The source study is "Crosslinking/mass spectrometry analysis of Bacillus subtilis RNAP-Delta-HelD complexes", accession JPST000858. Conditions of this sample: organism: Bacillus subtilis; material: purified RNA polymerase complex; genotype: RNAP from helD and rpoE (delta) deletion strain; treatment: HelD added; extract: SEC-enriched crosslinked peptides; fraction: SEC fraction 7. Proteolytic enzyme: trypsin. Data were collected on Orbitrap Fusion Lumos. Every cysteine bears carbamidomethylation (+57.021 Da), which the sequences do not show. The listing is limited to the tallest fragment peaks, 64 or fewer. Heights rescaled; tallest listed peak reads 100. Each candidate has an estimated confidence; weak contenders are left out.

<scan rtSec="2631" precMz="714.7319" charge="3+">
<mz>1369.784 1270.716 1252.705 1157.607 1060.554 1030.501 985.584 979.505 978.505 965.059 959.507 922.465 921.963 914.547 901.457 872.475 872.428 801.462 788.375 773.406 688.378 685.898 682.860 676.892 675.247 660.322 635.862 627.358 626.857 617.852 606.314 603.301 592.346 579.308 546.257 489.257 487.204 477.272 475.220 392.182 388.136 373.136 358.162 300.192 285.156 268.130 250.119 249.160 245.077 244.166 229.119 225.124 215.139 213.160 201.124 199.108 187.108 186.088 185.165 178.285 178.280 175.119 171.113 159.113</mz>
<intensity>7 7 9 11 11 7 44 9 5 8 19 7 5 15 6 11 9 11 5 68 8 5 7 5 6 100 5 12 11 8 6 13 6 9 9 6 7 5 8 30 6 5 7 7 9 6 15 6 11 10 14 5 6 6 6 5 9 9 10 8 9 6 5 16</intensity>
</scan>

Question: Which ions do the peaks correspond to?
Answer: 175.119 y1, 489.257 y3, 603.301 y4, 660.322 y5, 773.406 y6, 872.475 y7, 959.507 y8, 1060.554 y9, 1157.607 y10, 579.308 y10²⁺, 688.378 b6, 801.462 b7, 914.547 b8, 985.584 b9, 592.346 b11²⁺, 1270.716 b12, 635.862 b12²⁺, 1369.784 b13, 606.314 y11-NH3²⁺, 1252.705 b12-H2O, 626.857 b12-H2O²⁺, 159.113 int. SV-CO, 171.113 int. LG, 185.165 int. VL-CO, 187.108 int. SV, 199.108 int. TP, 213.160 int. VL, 285.156 int. LGN, 300.192 int. SVL, 627.358 b12-H2O²⁺+i

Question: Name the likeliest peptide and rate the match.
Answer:
1. [Gln->pyro-Glu]-QKTPHLIIAPTSVLGNWQR [99%]